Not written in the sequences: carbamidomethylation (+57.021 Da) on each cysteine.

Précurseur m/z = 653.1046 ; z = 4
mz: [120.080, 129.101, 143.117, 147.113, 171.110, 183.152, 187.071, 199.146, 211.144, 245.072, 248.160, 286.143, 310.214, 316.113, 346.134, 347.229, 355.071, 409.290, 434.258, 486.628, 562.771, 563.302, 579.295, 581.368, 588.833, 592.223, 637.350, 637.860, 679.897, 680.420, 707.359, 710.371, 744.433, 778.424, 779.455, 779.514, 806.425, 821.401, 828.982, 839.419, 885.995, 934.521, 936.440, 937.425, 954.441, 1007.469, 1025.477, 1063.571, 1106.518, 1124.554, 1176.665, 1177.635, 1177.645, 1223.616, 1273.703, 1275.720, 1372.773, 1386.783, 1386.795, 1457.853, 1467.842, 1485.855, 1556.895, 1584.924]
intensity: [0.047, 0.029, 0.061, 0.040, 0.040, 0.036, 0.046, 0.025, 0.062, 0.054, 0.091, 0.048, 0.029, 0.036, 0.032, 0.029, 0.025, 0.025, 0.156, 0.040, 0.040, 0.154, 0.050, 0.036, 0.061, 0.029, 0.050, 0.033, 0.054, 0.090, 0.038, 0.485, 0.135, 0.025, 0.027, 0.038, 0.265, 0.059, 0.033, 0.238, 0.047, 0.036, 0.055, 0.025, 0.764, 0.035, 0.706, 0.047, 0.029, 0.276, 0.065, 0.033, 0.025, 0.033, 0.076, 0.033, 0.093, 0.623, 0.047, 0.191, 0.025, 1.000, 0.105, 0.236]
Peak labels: 147.113: y1 +K | 248.160: y2 +T | 347.229: y3 +V | 434.258: y4 +S | 563.302: y5 +E | 710.371: y6 +F | 839.419: y7 +E | 954.441: y8 +D | 1025.477: y9 +A | 1124.554: y10 +V | 562.771: y10^2+ | 1223.616: y11 +V | 579.295: b5 | 707.359: b6 +Q | 806.425: b7 +V | 934.521: b8 +K | 1063.571: b9 +E | 588.833: b10^2+ +L | 1273.703: b11 +P | 637.350: b11^2+ | 1386.783: b12 +L | 1485.855: b13 +V | 1584.924: b14 +V | 885.995: b16^2+ +AD | 129.101: y1-18 | 821.401: y7-18 | 936.440: y8-18 | 937.425: y8-17 | 1007.469: y9-18 | 1467.842: b13-18 | 1457.853: a13 | 187.071: int AD | 211.144: int LP | 310.214: int PLV | 316.113: int ADE | 120.080: Imm-F
Peptide call: GHRVEQVKELPLVVADEFESVTK
Posterior probability: 0.99
Competing matches: nothing close
Molecular formula: C116H189N31O37
Precursor error: +1.2 ppm
Matched intensity: 82%
Neutral mass: 2608.389 Da

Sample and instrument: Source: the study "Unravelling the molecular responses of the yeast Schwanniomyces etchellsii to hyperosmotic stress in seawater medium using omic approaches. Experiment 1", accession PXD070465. Sample conditions: organism: Schwanniomyces etchellsii; strain: CECT 11406; material: yeast cells. The sample was digested using trypsin. Mass spectrometer: TripleTOF 6600+.